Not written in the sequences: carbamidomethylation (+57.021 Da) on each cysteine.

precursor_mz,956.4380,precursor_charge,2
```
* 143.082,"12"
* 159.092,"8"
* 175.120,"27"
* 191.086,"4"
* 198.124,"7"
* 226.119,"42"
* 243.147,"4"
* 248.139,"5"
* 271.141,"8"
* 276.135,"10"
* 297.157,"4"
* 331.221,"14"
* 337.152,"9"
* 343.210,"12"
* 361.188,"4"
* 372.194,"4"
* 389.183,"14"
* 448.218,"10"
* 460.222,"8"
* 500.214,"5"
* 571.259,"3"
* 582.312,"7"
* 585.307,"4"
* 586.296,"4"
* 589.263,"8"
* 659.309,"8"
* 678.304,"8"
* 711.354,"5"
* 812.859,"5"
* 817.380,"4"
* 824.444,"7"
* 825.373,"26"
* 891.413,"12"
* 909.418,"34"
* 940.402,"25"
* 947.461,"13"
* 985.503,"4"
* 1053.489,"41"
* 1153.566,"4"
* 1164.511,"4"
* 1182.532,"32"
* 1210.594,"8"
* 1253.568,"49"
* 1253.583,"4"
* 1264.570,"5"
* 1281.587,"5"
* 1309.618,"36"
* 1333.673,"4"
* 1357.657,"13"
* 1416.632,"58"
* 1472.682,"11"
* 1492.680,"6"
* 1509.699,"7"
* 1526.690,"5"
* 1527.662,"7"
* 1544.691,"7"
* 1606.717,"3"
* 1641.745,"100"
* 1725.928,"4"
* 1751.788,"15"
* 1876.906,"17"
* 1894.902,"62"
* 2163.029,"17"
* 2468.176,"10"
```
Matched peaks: 175.120 [y1 +R], 361.188 [y3 +AD], 448.218 [y4 +S], 678.304 [y6 +TE], 825.373 [y7 +F], 940.402 [y8 +D], 1053.489 [y9 +L], 1182.532 [y10 +E], 1253.568 [y11 +A], 1416.632 [y12 +Y], 1544.691 [y13 +Q], 1641.745 [y14 +P], 143.082 [b2 +AA], 271.141 [b3 +Q], 1164.511 [y10-H2O], 1526.690 [y13-H2O], 1527.662 [y13-NH3], 812.859 [y14-NH3++], 1751.788 [y15-H2O], 243.147 [a3], 198.124 [internal QP-CO], 226.119 [internal QP], 297.157 [internal AQP], 389.183 [internal PQY], 460.222 [internal PQYA], 589.263 [internal PQYAE]
Call: AAQPQYAELDFTESADR
P(correct): 0.99
Mods: none
Mass error: -1.7 ppm
Precursor neutral mass: 1910.861 Da

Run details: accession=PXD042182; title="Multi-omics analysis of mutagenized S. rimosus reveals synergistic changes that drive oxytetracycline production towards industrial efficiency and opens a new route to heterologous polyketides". Sample from Streptomyces rimosus subsp. rimosus. Conditions of this sample: material: cells. The protein sample was treated with trypsin for digestion. Which instrument? Q Exactive HF. Note that fragments of known charge are reported as if singly charged.